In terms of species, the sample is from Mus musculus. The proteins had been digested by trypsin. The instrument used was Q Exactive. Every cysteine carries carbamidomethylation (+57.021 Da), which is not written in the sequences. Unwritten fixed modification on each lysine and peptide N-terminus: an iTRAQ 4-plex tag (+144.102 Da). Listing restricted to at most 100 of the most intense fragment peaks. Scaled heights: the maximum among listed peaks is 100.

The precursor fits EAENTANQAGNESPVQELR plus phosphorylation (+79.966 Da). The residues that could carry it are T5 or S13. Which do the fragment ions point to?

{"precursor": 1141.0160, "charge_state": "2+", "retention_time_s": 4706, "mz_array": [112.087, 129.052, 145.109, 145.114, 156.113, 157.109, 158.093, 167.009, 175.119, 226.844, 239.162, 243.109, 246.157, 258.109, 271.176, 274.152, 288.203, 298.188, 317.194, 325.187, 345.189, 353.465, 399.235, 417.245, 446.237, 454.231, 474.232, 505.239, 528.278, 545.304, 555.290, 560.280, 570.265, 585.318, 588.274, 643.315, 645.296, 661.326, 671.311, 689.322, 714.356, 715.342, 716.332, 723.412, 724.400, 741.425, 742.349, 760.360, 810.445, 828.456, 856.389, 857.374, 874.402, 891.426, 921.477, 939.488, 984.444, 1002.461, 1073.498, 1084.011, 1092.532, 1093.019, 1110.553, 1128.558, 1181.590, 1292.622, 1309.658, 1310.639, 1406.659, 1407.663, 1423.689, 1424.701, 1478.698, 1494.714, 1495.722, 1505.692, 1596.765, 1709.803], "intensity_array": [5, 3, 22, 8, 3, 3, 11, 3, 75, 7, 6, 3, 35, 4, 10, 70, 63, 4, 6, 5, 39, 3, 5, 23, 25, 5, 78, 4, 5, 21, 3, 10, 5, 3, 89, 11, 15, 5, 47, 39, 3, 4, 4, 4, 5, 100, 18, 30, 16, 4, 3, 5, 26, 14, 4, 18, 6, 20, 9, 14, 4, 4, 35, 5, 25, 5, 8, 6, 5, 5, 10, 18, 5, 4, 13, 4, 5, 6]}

Agreement with b5 at 689.322, b6 at 760.360 and b7 at 874.402 is found for S13 but not for T5. The site is S13, that is, EAENTANQAGNES[Phospho]PVQELR.

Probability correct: 99%
Labelled peaks: 741.425 is y6 | 588.274 is b4 | 474.232 is b3 | 175.119 is y1 | 274.152 is b1 | 288.203 is y2 | 671.311 is b5-H2O | 345.189 is b2 | 689.322 is b5 | 1110.553 is y10-H3PO4 | 246.157 is a1 | 760.360 is b6 | 874.402 is b7 | 1181.590 is y11-H3PO4 | 446.237 is a3 | 417.245 is y3 | 145.109 is cleaved tag | 545.304 is y4 | 1002.461 is b8 | 939.488 is y8-H3PO4 | 742.349 is b6-H2O | 810.445 is y7-H3PO4 | 158.093 is y1-NH3 | 271.176 is y2-NH3 | 1423.689 is y13-H3PO4 | 560.280 is a4 | 1073.498 is b9 | 1309.658 is y12-H3PO4 | 984.444 is b8-H2O | 317.194 is a2 | 724.400 is y6-NH3 | 112.087 is imm(R-NH3) | 399.235 is y3-H2O | 661.326 is a5 | 570.265 is b4-H2O | 325.187 is internal PVQ | 454.231 is internal PVQE | 528.278 is y4-NH3 | 857.374 is b7-NH3 | 258.109 is internal QE | 723.412 is y6-H2O | 856.389 is b7-H2O | 157.109 is y1-H2O | 243.109 is internal NQ